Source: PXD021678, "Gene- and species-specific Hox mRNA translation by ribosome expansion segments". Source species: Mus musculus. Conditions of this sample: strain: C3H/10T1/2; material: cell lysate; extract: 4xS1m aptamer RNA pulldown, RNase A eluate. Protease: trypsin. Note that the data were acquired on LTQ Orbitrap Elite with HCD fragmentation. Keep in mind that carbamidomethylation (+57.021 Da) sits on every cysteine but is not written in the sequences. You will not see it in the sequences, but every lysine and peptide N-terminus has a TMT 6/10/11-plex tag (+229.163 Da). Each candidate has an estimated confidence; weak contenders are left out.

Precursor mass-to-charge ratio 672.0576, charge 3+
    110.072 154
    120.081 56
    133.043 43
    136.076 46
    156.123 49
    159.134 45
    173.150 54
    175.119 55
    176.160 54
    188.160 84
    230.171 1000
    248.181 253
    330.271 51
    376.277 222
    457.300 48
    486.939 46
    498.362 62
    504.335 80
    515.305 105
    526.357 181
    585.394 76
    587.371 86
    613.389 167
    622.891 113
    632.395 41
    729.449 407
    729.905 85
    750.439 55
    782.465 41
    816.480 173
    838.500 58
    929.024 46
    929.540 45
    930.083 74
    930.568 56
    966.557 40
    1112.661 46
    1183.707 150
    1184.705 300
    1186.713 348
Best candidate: VGEPVALSEEERLK, 0.60
Measured neutral mass: 2013.151 Da
Matched peaks: 376.277 y1; 750.439 y11^2+; 515.305 b3; 782.465 b6; 230.171 tag ion